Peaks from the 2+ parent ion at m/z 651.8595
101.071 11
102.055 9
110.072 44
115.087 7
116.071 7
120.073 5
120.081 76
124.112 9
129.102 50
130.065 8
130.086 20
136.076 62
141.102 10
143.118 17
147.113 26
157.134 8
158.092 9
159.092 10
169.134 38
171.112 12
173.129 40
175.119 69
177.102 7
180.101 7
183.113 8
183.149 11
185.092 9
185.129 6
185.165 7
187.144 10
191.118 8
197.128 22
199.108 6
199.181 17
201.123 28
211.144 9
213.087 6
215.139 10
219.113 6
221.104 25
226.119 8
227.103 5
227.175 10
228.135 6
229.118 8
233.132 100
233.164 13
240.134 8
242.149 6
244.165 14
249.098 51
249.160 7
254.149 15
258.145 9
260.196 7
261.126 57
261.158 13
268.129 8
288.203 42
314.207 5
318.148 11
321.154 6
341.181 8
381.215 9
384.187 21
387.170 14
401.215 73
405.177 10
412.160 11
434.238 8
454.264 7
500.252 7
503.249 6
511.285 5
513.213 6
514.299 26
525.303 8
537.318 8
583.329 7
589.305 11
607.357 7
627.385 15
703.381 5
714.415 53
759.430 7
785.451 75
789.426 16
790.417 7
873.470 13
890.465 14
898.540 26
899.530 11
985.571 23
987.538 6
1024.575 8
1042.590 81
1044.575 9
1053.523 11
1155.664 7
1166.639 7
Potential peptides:
  M[+15.9949]LGSLASIIPER 99%
Modified residues: oxidation on M1 | Chemical formula: C56H99N15O18S | Theoretical neutral mass: 1301.7013 Da | Precursor error: +2.4 ppm | Matched intensity: 45% | Protein match: Integrator complex subunit 7 (INTS7, Q9NVH2) | Position in protein: 125-136 | Protein's organism: Homo sapiens
Explained peaks: 175.119 is y1, 401.215 is y3, 514.299 is y4, 627.385 is y5, 714.415 is y6, 785.451 is y7, 898.540 is y8, 985.571 is y9, 1042.590 is y10, 1155.664 is y11, 261.126 is b2, 318.148 is b3, 405.177 is b4, 589.305 is b6, 789.426 is b8, 158.092 is y1-NH3, 384.187 is y3-NH3, 1024.575 is y10-H2O, 197.128 is b2-CH4SO, 254.149 is b3-CH4SO, 341.181 is b4-CH4SO, 387.170 is b4-H2O, 454.264 is b5-CH4SO, 500.252 is b5-H2O, 525.303 is b6-CH4SO, 233.132 is a2, 240.134 is int. LGS-H2O, 258.145 is int. LGS, 314.207 is int. SII, 102.055 is E immonium

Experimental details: The sample originates from Homo sapiens. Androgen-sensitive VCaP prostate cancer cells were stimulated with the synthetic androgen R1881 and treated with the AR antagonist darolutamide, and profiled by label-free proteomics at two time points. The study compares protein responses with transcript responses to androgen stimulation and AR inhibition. Sample conditions: strain: VCaP; material: prostate cancer cell line. Proteolytic enzyme: trypsin. These are HCD spectra acquired on Q Exactive Plus.